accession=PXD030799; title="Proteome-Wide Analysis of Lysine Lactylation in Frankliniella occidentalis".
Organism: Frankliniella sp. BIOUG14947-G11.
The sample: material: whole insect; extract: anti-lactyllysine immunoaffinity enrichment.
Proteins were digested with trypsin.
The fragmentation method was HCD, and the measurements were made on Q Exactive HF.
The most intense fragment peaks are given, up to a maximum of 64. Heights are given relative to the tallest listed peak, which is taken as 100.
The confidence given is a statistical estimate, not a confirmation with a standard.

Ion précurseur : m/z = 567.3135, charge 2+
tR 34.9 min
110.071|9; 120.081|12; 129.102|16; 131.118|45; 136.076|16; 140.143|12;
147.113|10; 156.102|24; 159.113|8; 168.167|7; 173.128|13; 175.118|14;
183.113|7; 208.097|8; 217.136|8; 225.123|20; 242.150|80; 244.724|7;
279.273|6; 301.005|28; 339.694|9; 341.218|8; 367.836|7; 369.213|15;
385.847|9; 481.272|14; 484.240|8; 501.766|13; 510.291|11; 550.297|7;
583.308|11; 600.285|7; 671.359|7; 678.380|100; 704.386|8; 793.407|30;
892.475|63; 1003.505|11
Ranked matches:
  LQVDPAK[Lactyl]YK (confidence 0.90)
Chemical formula: C52H84N12O16; Monoisotopic mass: 1132.6128 Da; Mass error: -0.3 ppm; Explained intensity: 60%; Cleavages seen: 5 of 8; Neutral mass: 1132.612 Da; Stretches of unproven order: L1-Q2, P5-A6, K7-Y8
Marked peaks:
147.113	y1
510.291	y3
678.380	y5
339.694	y5^2
793.407	y6
892.475	y7
242.150	b2
341.218	b3
129.102	y1-H2O
1003.505	y8-NH3
501.766	y8-H2O^2
225.123	b2-NH3
369.213	int(PAK[Lactyl])
484.240	int(DPAK[Lactyl])
136.076	immonium Y